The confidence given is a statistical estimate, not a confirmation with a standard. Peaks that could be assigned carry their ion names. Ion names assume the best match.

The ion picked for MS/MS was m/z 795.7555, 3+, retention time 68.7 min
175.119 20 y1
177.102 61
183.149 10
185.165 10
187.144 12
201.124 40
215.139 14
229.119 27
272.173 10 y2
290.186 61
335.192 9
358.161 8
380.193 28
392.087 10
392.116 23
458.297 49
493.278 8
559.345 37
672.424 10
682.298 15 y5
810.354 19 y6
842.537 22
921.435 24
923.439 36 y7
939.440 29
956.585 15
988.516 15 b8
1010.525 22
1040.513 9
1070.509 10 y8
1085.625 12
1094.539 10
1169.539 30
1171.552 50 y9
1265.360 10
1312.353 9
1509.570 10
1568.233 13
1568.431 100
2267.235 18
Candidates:
- KYQQVNVQILTFLQSC[Carbamidomethyl]YPR: fairly confident, 90%
Calculated monoisotopic mass: 2384.2311 Da; Error: +5.7 ppm; Intensity explained: 19%; Backbone bonds with an ion: 8 of 18; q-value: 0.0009; Measured neutral mass: 2384.245 Da; Residues the ladder does not order: K1-Q8, S15-Y17

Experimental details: The sample was obtained from Schistosoma mansoni. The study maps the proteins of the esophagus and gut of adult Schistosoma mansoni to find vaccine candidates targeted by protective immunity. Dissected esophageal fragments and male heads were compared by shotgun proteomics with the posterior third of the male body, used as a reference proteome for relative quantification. Sample conditions: material: esophageal fragment; time: adult, 45 days after mouse infection. The proteins had been digested by trypsin.